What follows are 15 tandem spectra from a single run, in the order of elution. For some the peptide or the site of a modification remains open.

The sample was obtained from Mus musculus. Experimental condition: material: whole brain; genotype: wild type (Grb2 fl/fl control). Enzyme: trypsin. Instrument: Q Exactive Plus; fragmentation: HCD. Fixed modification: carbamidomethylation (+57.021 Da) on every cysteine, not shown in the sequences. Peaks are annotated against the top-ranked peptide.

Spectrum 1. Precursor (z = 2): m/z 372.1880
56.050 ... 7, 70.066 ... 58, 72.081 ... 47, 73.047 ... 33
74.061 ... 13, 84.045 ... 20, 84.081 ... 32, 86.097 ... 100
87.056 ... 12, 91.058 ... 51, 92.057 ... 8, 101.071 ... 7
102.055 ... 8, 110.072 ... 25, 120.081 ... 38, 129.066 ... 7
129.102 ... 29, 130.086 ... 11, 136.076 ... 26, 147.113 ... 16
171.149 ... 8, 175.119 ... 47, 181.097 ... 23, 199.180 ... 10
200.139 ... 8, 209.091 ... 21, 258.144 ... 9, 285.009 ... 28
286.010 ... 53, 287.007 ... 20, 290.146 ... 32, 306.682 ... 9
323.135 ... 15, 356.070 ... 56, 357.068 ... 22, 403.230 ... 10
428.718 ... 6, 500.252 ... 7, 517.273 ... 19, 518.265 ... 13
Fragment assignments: 175.119 = y1 +R; 403.230 = y3 +EV; 518.265 = y4 +D; 129.066 = b2 +AG; 500.252 = y4-H2O; 323.135 = b4-H2O; 101.071 = a2; 70.066 = P immonium; 72.081 = V immonium; 84.045 = E-H2O immonium; 102.055 = E immonium
Top hit: AGPDEVR
Estimated probability: 0.50
Also possible: none close

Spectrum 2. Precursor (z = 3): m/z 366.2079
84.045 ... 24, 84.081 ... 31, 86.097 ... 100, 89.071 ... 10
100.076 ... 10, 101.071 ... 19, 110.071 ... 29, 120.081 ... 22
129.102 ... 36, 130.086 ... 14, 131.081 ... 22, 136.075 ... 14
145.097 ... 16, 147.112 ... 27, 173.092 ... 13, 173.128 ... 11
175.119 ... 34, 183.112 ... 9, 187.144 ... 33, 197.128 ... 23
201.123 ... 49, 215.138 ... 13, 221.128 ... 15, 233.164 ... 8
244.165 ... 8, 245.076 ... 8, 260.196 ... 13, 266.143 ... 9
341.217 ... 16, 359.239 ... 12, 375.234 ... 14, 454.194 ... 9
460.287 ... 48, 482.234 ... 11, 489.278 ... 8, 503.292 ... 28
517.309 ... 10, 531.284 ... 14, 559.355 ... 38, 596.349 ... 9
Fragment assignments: 147.112 = y1 +K; 244.165 = y2 +P; 341.217 = y3 +P; 215.138 = b2 +TL; 129.102 = y1-H2O; 130.086 = y1-NH3; 489.278 = y9-NH3++; 197.128 = b2-H2O; 187.144 = a2; 84.045 = E-H2O immonium; 84.081 = K-NH3 immonium; 86.097 = L/I immonium
Top hit: TLDEAPKPPK selected as M+1
Estimated probability: 0.60
Also possible: none close

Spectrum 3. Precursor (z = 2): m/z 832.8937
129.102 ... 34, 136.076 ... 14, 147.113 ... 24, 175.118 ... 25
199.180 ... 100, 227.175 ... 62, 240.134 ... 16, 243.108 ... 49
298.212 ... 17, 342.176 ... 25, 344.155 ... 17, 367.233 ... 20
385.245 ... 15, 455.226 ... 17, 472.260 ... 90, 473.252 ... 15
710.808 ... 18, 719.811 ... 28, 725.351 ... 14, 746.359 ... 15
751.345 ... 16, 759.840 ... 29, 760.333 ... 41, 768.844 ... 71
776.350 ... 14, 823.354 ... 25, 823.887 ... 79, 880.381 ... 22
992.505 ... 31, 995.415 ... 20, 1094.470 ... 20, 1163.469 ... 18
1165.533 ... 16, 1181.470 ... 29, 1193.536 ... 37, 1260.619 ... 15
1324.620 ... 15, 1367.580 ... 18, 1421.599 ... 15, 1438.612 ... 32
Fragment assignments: 147.113 = y1 +K; 472.260 = y4 +PNN; 995.415 = y9; 1181.470 = y11 +AD; 1367.580 = y13 +SV; 1438.612 = y14 +A; 719.811 = y14++; 776.350 = y15++ +I; 227.175 = b2 +LI; 298.212 = b3 +A; 385.245 = b4 +S; 823.354 = b8; 1094.470 = b11 +EAA; 1193.536 = b12 +V; 129.102 = y1-H2O; 455.226 = y4-NH3; 1163.469 = y11-H2O; 1421.599 = y14-NH3; 710.808 = y14-H2O++; 367.233 = b4-H2O; 199.180 = a2; 823.887 = precursor-H2O++
Top hit: LIASVADDEAAVPNNK plus a calcium ion in place of two protons (+37.947 Da), site not determined
Estimated probability: 0.90
Also possible: none close

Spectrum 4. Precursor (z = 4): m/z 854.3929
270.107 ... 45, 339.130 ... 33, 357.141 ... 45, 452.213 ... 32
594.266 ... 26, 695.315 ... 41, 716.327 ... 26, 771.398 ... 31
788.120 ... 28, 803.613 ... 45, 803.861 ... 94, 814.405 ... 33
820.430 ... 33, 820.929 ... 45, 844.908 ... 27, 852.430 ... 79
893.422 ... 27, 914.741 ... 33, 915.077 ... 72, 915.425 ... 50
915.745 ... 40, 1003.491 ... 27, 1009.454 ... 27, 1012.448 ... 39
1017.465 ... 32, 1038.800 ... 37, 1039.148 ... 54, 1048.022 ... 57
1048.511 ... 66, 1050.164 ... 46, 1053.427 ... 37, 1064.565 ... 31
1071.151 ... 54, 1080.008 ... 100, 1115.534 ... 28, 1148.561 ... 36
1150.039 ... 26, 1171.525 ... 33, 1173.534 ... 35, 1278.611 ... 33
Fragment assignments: 594.266 = y5; 695.315 = y6 +T; 1012.448 = y9 +VAM(+15.99); 852.430 = y15++; 1080.008 = y19++; 1148.561 = y20++ +H; 1278.611 = y22++ +ME; 914.741 = y24+++ +GE; 1038.800 = y28+++; 1071.151 = y29+++ +P; 803.613 = y29++++; 820.430 = y15-CH4SO++; 270.107 = int(PDG); 357.141 = int(PDGS); 803.861 = y29++++ isotope; 820.929 = y15-CH4SO++ isotope; 915.077 = y24+++ isotope
Top hit: TTPDGSIGEMEHPENDLRPLPDVAM(+15.99)TGTCTR selected as M+1
Estimated probability: 0.90
Also possible: none close

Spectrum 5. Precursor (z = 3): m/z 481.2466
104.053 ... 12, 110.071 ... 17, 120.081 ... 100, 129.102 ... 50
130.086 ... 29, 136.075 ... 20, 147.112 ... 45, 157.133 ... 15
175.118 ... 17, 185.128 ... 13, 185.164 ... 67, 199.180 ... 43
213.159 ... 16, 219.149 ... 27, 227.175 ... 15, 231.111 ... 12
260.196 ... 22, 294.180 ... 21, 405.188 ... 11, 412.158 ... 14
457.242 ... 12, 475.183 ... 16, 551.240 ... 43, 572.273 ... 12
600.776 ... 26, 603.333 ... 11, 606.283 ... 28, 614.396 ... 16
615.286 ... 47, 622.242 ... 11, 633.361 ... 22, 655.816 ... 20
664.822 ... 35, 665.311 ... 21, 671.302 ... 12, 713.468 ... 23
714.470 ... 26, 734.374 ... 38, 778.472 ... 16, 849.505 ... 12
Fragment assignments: 147.112 = y1 +K; 294.180 = y2 +F; 671.302 = y5 +PE(+37.95)L; 615.286 = y11++; 664.822 = y12++ +V; 213.159 = b2 +IV; 129.102 = y1-H2O; 130.086 = y1-NH3; 606.283 = y11-H2O++; 655.816 = y12-H2O++; 185.164 = a2; 120.081 = F immonium
Top hit: IVAATLSDPELFK and a calcium ion in place of two protons (+37.947 Da), position not fixed by the fragments
Estimated probability: 0.40
Also possible: none close

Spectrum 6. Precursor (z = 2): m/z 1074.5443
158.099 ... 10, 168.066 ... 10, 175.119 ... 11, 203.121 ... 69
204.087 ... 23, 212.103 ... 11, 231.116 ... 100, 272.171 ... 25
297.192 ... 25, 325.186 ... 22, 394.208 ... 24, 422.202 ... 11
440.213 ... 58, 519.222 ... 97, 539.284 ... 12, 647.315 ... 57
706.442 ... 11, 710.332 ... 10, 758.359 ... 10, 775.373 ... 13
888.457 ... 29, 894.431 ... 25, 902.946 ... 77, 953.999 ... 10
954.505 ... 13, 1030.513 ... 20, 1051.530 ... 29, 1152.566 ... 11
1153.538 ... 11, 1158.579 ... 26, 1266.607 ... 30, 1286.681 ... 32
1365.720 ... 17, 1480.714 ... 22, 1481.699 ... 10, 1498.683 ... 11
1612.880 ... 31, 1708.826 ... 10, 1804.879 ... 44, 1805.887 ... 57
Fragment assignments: 519.222 = y5; 647.315 = y6 +K; 775.373 = y7 +Q; 888.457 = y8 +L; 1051.530 = y9 +Y; 1152.566 = y10 +T; 1266.607 = y11 +N; 1480.714 = y13 +DV; 1804.879 = y17; 902.946 = y17++; 231.116 = b2 +MV; 894.431 = y17-NH3++; 203.121 = a2; 212.103 = int(PGG); 325.186 = int(IPGG); 440.213 = int(PGGID); 1805.887 = y17 isotope
Top hit: MVIPGGIDVNTYLQKPSQGM
Estimated probability: 0.99
Also possible: none close

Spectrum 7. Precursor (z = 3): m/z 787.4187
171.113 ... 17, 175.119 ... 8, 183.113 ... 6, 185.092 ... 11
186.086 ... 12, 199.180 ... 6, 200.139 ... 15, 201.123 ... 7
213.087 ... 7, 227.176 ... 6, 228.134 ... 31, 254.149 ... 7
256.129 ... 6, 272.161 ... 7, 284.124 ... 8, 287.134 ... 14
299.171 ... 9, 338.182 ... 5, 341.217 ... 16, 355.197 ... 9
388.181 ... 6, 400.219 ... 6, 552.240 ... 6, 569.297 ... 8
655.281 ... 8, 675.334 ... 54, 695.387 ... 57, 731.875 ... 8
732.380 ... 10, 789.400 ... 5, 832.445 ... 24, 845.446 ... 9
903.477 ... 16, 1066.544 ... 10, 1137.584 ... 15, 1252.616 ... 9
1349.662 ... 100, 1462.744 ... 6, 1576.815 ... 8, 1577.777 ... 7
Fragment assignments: 175.119 = y1 +R; 338.182 = y2 +Y; 695.387 = y5 +PLF; 832.445 = y6 +H; 903.477 = y7 +A; 1066.544 = y8 +Y; 1137.584 = y9 +A; 569.297 = y9++; 1252.616 = y10 +D; 1349.662 = y11 +P; 675.334 = y11++; 1462.744 = y12 +I; 731.875 = y12++; 845.446 = y14++ +LN; 171.113 = b2 +VA; 272.161 = b3 +T; 254.149 = b3-H2O; 355.197 = b4-H2O; 185.092 = int(PD-CO); 186.086 = int(GQ); 199.180 = int(IL-CO); 200.139 = int(LN-CO); 213.087 = int(PD); 227.176 = int(IL); 228.134 = int(LN); 284.124 = int(PDA); 287.134 = int(TGQ); 299.171 = int(GQI); 341.217 = int(ILN); 388.181 = int(TTGQ); 400.219 = int(TGQI); 655.281 = int(PDAYAH); 732.380 = y12++ isotope
Top hit: VATTGQILNIPDAYAHPLFYR
Estimated probability: 0.99
Also possible: none close

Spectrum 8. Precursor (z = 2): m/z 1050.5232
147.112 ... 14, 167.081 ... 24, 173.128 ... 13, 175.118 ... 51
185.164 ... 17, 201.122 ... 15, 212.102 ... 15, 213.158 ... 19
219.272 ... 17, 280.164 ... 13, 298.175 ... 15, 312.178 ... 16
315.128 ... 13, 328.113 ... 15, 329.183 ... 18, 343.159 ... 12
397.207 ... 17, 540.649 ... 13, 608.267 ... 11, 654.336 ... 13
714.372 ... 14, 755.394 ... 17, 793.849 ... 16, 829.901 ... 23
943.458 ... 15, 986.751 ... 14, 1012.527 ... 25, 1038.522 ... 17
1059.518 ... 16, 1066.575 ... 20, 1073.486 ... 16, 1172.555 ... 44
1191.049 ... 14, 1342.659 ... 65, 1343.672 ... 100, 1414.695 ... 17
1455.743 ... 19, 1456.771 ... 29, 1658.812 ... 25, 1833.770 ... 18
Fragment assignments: 147.112 = y1 +K; 397.207 = y3 +SY; 654.336 = y6 +SVA; 755.394 = y7 +T; 1012.527 = y10 +GSL; 1172.555 = y11 +C; 1342.659 = y13 +GL; 1455.743 = y14 +L; 328.113 = b3-H2O; 280.164 = int(PSL-H2O); 298.175 = int(PSL); 1343.672 = y13 isotope
Top hit: EDTPSLLGLCGSLTSVASYK selected as M+2
Estimated probability: 0.90
Also possible: none close

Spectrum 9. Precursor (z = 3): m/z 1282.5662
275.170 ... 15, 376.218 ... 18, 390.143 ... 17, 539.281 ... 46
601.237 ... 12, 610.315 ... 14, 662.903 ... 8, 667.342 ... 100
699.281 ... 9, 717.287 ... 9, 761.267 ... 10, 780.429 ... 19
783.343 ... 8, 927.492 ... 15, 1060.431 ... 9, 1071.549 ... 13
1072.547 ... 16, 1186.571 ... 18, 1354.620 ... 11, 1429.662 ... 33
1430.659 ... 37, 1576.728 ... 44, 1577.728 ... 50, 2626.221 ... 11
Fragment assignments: 275.170 = y3 +GAK; 376.218 = y4 +T; 539.281 = y5 +Y; 610.315 = y6 +A; 667.342 = y7 +G; 780.429 = y8 +I; 927.492 = y9 +F; 1071.549 = y11 +GS; 1186.571 = y12 +D; 1429.662 = y14 +NE; 1576.728 = y15 +F; 390.143 = b3 +NM(+15.99)Q; 717.287 = b6 +PTE; 699.281 = b6-H2O; 1072.547 = y11 isotope; 1430.659 = y14 isotope; 1577.728 = y15 isotope
Top hit: NM(+15.99)QPTESADSLVEYGEGDQSIFNEDGSFIGAYTGAK selected as M+2
Estimated probability: 0.85
Also possible: none close

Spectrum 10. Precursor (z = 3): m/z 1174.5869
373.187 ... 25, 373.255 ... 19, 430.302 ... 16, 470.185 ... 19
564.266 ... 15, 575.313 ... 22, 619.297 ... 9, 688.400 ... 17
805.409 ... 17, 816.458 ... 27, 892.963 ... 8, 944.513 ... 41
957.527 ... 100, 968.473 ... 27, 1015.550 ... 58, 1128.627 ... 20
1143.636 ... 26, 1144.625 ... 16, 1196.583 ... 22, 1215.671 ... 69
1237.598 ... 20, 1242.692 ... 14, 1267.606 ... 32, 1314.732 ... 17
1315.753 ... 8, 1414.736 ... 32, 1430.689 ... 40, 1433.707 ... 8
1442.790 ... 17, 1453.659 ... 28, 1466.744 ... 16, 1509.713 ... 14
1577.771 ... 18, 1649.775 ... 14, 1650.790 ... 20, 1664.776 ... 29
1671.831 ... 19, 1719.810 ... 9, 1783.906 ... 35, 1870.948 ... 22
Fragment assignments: 373.255 = y3 +VVR; 575.313 = y5 +SD; 688.400 = y6 +I; 816.458 = y7 +Q; 944.513 = y8 +Q; 1015.550 = y9 +A; 1128.627 = y10 +L; 1215.671 = y11 +S; 1314.732 = y12 +V; 1442.790 = y13 +Q; 1783.906 = y16 +PED; 1870.948 = y17 +S; 1453.659 = b13; 1649.775 = b15 +PV; 1719.810 = b16-NH3; 1664.776 = b31-NH3++; 373.187 = int(PQF); 470.185 = int(PEDQ); 1650.790 = b15 isotope
Top hit: SEPQFIQLDSHGNPVSPEDQVSLAQQISDVVR selected as M+2
Estimated probability: 0.90
Also possible: none close

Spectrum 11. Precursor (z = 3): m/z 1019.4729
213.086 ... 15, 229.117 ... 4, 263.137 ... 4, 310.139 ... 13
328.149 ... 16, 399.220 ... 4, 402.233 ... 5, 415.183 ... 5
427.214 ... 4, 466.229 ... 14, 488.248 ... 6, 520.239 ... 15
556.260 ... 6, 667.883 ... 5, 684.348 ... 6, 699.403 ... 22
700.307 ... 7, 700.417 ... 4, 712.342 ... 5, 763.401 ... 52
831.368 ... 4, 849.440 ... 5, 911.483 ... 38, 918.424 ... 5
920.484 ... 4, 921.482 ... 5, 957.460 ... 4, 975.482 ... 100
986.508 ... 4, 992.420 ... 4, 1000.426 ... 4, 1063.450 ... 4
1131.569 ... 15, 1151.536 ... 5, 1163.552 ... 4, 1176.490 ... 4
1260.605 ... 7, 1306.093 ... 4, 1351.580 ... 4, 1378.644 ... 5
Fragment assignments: 466.229 = y4; 763.401 = y7 +PTV; 975.482 = y9 +PD; 488.248 = y9++; 1131.569 = y11 +GV; 1260.605 = y12 +E; 992.420 = b8; 1063.450 = b9 +A; 402.233 = y4-CH4SO; 699.403 = y7-CH4SO; 911.483 = y9-CH4SO; 957.460 = y9-H2O; 1351.580 = b12-NH3; 213.086 = int(PD); 229.117 = int(ID); 310.139 = int(PDP); 328.149 = int(PTE); 415.183 = int(SPTE); 556.260 = int(PTEVE)
Top hit: WNSNDFIDAFASPTEVEGVPDPTVM(+15.99)ATK selected as M+2
Estimated probability: 0.90
Also possible: none close

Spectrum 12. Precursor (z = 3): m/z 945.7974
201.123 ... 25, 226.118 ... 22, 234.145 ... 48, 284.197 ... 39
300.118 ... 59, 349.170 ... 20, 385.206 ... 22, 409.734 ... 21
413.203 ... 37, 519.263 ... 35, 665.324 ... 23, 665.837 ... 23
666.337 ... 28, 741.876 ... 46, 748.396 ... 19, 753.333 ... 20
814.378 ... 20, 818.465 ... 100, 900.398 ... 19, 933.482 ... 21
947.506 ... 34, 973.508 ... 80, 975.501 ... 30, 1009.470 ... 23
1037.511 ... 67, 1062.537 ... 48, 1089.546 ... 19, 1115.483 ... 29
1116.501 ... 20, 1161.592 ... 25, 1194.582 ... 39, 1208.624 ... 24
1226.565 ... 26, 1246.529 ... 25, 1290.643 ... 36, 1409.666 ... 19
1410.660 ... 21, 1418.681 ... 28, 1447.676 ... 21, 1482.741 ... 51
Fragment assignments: 234.145 = y2 +SK; 349.170 = y3 +D; 818.465 = y8; 409.734 = y8++; 933.482 = y9 +D; 1009.470 = y18++; 1226.565 = y22++; 284.197 = b3 +GLI; 1447.676 = b13; 385.206 = int(VAVD)
Top hit: GLIVTFDADRDEDAVFHDISVAVDSK selected as M+1
Estimated probability: 0.40
Also possible: none close

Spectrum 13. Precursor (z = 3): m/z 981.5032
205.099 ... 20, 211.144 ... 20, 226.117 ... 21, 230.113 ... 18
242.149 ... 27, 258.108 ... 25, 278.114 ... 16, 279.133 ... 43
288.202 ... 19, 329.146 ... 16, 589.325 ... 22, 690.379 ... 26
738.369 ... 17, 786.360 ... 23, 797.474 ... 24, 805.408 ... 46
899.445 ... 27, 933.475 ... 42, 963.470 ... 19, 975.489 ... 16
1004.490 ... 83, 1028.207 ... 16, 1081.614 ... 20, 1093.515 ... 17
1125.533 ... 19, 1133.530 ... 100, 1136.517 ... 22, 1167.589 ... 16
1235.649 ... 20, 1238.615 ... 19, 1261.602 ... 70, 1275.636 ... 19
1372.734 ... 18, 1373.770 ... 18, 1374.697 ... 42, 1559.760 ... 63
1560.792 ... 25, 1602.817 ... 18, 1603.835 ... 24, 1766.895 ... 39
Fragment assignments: 288.202 = y2 +LR; 589.325 = y5 +TEA; 690.379 = y6 +T; 805.408 = y7 +D; 933.475 = y8 +Q; 1004.490 = y9 +A; 1133.530 = y10 +E; 1261.602 = y11 +Q; 1374.697 = y12 +L; 1559.760 = y14 +GQ; 786.360 = b8; 899.445 = b9 +L; 975.489 = precursor-NH3+++; 230.113 = int(QE-CO); 242.149 = int(LQ); 258.108 = int(QE); 329.146 = int(QEA)
Top hit: LSQEEAGALLELQGQLQEAQDTTEALR selected as M+1
Estimated probability: 0.90
Also possible: none close

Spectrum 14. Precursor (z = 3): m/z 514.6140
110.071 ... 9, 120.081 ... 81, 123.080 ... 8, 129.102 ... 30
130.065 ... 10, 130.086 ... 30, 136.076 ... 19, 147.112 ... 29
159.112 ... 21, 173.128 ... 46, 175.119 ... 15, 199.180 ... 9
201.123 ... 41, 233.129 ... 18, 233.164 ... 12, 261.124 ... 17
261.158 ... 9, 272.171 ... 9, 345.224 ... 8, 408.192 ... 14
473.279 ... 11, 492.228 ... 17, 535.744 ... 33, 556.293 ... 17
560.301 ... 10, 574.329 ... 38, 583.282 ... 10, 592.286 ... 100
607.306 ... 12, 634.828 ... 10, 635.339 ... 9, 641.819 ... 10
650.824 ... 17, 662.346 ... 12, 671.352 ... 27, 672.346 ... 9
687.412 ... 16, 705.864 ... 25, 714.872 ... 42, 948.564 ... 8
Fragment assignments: 147.112 = y1 +K; 671.352 = y11++; 201.123 = b2 +SL; 592.286 = b10++; 641.819 = b11++ +V; 129.102 = y1-H2O; 130.086 = y1-NH3; 662.346 = y11-H2O++; 583.282 = b5-H2O; 173.128 = a2; 110.071 = H immonium
Top hit: SLDRETKDTHVLK
Estimated probability: 0.35
Also possible: LSSFIGAIAIGDLVK and a calcium ion in place of two protons (+37.947 Da), position not fixed by the fragments, 0.20
More than one sequence is compatible with the scan.

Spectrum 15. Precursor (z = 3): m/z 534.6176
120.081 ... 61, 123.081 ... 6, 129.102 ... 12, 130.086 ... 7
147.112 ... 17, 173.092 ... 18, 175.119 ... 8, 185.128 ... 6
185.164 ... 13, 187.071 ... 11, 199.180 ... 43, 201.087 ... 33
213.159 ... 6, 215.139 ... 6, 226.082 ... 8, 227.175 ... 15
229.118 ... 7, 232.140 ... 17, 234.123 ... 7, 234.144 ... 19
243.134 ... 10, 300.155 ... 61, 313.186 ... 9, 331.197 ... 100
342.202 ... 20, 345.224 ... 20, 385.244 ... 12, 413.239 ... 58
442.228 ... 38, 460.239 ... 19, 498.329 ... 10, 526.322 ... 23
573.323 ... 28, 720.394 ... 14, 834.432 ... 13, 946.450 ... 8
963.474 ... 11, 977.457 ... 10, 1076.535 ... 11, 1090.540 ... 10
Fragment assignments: 147.112 = y1 +K; 234.144 = y2 +S; 229.118 = b2 +LD; 300.155 = b3 +A; 413.239 = b4 +L; 526.322 = b5 +L; 129.102 = y1-H2O; 130.086 = y1-NH3; 173.092 = y3-H2O++; 385.244 = a4; 498.329 = a5
Top hit: LDALLEQQNTIESK
Estimated probability: 0.90
Also possible: none close